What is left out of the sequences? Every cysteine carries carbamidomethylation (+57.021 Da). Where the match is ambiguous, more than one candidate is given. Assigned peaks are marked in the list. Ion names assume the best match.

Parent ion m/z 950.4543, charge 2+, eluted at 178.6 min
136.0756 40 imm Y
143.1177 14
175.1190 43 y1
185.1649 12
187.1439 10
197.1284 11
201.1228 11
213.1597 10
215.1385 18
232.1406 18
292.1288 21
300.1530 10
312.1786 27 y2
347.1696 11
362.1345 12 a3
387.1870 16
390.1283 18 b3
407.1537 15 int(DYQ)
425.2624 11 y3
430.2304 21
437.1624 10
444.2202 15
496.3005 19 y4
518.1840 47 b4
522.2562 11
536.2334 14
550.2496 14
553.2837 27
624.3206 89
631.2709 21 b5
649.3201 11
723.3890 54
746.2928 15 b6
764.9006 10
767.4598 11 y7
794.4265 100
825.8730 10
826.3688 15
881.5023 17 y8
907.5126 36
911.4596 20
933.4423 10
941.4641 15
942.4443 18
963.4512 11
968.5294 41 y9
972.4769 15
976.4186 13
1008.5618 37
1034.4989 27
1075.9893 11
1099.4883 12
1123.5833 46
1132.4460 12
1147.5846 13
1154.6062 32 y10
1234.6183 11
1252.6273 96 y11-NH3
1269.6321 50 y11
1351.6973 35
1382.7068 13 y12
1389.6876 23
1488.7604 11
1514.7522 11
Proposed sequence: [Gln->pyro-Glu]-QDYQIDWSNSALAIHR [almost certain, 99%]
Elemental formula: C84H122N24O27 | Calculated mass: 1898.8911 Da | Precursor mass error: +1.5 ppm | Bonds covered: 11 of 15 | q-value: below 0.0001 | Neutral mass: 1898.894 Da

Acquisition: Digestion: trypsin. The instrument was Q Exactive, and the fragmentation method was HCD.